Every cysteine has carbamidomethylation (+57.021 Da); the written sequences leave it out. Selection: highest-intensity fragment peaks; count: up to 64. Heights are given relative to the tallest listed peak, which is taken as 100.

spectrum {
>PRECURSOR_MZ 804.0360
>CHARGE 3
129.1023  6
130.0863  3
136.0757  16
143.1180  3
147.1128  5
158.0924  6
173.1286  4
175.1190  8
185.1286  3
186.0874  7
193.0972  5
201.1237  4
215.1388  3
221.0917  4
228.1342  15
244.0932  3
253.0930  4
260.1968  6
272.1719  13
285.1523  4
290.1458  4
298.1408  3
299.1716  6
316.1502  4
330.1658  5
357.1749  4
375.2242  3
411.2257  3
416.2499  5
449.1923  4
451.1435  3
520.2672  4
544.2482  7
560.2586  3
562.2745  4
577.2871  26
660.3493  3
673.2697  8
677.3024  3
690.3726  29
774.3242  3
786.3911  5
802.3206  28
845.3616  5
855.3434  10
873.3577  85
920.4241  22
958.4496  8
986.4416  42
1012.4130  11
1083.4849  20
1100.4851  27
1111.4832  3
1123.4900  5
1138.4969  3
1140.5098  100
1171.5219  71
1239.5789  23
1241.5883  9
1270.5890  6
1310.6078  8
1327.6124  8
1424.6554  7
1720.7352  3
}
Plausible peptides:
1. REEEEEALNAVGYDDIGGCRK, 99%
Precursor error: -0.2 ppm; Share of listed intensity explained: 81%; Backbone bonds with an ion: 12 of 20; Precursor neutral mass: 2409.086 Da
Ion assignments: 129.1023 (y(1)-18), 130.0863 (y(1)-17), 136.0757 (immonium Y), 147.1128 (y(1)), 158.0924 (internal NA-28), 185.1286 (internal AL), 186.0874 (internal NA), 193.0972 (internal GY-28), 221.0917 (internal GY), 228.1342 (internal LN), 299.1716 (internal ALN), 451.1435 (internal GYDD), 520.2672 (y(4)), 560.2586 (y(5)-17), 577.2871 (y(5)), 690.3726 (y(6)), 774.3242 (a(6)), 802.3206 (b(6)), 845.3616 (a(7)), 855.3434 (b(7)-18), 873.3577 (b(7)), 920.4241 (y(8)), 958.4496 (a(8)), 986.4416 (b(8)), 1083.4849 (y(9)), 1100.4851 (b(9)), 1123.4900 (y(10)-17), 1140.5098 (y(10)), 1171.5219 (b(10)), 1239.5789 (y(11)), 1270.5890 (b(11)), 1310.6078 (y(12)), 1327.6124 (b(12)), 1424.6554 (y(13)), 1720.7352 (b(15))

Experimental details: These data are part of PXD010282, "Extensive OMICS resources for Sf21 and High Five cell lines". The study covers Spodoptera frugiperda and Trichoplusia ni. Experimental condition: strain: Sf21; material: cells; extract: tryptic peptides, high pH reversed-phase prefractionated; method: MaxQuant Andromeda peak list, HCD FTMS. Proteolysis: trypsin. Fragment peaks have been charge-reduced to 1+ wherever their charge could be determined.